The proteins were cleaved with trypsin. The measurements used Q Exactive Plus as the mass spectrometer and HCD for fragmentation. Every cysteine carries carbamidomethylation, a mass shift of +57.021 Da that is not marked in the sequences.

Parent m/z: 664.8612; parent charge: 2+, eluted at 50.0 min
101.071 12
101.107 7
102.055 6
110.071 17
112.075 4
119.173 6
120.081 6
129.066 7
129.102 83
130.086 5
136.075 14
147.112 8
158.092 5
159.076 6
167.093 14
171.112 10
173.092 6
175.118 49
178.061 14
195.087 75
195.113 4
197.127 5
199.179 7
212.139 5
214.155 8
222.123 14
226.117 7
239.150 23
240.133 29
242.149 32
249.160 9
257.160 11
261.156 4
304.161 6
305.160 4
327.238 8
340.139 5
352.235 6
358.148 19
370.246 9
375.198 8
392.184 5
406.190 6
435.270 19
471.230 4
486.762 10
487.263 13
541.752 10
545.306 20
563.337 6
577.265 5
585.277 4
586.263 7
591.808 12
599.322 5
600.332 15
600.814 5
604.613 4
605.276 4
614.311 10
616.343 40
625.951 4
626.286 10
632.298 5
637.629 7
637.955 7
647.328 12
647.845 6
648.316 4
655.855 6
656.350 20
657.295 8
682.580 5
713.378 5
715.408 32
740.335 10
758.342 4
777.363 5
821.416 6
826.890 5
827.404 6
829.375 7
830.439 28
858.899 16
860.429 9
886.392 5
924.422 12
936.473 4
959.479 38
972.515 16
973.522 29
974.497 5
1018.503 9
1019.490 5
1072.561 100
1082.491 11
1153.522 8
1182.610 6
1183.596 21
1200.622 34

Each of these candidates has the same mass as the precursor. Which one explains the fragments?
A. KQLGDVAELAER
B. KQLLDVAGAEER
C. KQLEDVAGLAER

KQLEDVAGLAER, listed as C.

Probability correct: 99%
Identified fragments:
1072.561	y10
175.118	y1
616.343	y6
959.479	y9
1200.622	y11
715.408	y7
242.149	internal QL
240.133	b2-NH3
830.439	y8
239.150	b2-H2O
1183.596	y11-NH3
656.350	p-NH3²⁺
545.306	y5
591.808	y11-H2O²⁺
101.071	Imm-Q
257.160	b2
171.112	internal VA
614.311	b5
370.246	b3
375.198	y3
214.155	internal QL-CO
101.107	a1
129.066	internal AG
102.055	Imm-E
1182.610	y11-H2O
655.855	p-H2O²⁺
352.235	b3-H2O
304.161	y2
713.378	b6
599.322	y6-NH3
158.092	y1-NH3
600.814	y11²⁺